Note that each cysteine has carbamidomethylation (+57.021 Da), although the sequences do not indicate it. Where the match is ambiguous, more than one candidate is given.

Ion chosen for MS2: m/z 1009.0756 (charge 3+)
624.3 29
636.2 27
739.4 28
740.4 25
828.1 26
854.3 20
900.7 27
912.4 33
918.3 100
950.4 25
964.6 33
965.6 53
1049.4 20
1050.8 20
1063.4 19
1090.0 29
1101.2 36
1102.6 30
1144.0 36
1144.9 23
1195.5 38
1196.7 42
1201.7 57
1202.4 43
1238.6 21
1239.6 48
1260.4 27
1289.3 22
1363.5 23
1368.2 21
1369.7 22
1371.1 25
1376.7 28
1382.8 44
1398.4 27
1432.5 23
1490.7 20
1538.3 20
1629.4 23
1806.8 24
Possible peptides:
1) (fo)-FVCNSGYKIEGDEEMHCSDDGFWSK (confidence 35%)
2) something unlisted (confidence 65%)
Measured neutral mass: 3024.205 Da
Peak annotations:
624.3 29 y5
636.2 27 b5
739.4 28 y6
740.4 25 none
828.1 26 none
854.3 20 y7
900.7 27 y15²⁺
912.4 33 none
918.3 100 none
950.4 25 none
964.6 33 y16²⁺
965.6 53 none
1049.4 20 none
1050.8 20 none
1063.4 19 none
1090.0 29 none
1101.2 36 y9
1102.6 30 none
1144.0 36 b19²⁺
1144.9 23 none
1195.5 38 y20²⁺
1196.7 42 none
1201.7 57 b20²⁺
1202.4 43 none
1238.6 21 y10
1239.6 48 none
1260.4 27 none
1289.3 22 none
1363.5 23 none
1368.2 21 none
1369.7 22 none
1371.1 25 none
1376.7 28 none
1382.8 44 none
1398.4 27 b12
1432.5 23 none
1490.7 20 none
1538.3 20 none
1629.4 23 none
1806.8 24 none

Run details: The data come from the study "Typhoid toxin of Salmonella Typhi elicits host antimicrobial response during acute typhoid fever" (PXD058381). Organism: Homo sapiens. Sample conditions: material: blood plasma, immunodepleted of 14 abundant proteins. The enzyme used for digestion was trypsin. Fragment spectra were generated by CID and measured on LTQ Orbitrap Elite. MS2 resolution: low (0.5 m/z tolerance).